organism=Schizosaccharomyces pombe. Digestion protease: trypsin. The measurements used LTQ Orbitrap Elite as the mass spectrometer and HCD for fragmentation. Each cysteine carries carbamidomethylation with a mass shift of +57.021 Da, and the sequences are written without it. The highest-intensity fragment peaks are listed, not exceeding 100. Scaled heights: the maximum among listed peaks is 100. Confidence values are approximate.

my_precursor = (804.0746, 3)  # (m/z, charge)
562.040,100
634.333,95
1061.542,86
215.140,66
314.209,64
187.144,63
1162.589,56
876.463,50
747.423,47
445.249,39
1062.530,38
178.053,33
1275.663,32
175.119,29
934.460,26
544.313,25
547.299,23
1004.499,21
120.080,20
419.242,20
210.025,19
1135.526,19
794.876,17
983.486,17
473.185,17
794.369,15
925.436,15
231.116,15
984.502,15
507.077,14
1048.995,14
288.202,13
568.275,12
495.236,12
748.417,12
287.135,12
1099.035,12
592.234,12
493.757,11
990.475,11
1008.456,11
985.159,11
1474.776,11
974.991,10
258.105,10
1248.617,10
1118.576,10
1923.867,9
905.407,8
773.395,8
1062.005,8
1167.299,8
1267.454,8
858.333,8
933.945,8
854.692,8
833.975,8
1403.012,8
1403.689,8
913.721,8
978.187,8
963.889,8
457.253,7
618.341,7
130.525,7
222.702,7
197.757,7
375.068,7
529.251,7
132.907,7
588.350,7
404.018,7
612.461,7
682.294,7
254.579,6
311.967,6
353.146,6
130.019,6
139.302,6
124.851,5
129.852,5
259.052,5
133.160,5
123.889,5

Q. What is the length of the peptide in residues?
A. Residue count: 22.

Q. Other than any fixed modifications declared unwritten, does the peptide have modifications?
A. Modifications to report: none.

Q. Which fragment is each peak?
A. 120.080 (F immonium), 175.119 (y1), 187.144 (a2), 215.140 (b2), 231.116 (int(VM)), 287.135 (int(TGQ)), 288.202 (y2), 314.209 (b3), 419.242 (y3), 445.249 (b4), 493.757 (y8-H2O++), 544.313 (b5), 547.299 (y4), 634.333 (y5), 747.423 (y6), 773.395 (b8), 876.463 (y7), 925.436 (y17-NH3++), 933.945 (y17++), 974.991 (y18-NH3++), 983.486 (y18++), 1048.995 (y19++), 1061.542 (y9), 1135.526 (b11), 1162.589 (y10), 1248.617 (b12), 1275.663 (y11)

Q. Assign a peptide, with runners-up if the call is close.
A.
1. TIVMVGDGSFQLTGQEISQMIR (0.99)

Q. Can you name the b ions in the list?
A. b2, b3, b4, b5, b8, b11 and b12.

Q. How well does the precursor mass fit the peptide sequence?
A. Taking 804.0750 as the calculated m/z, the error equals -0.5 ppm.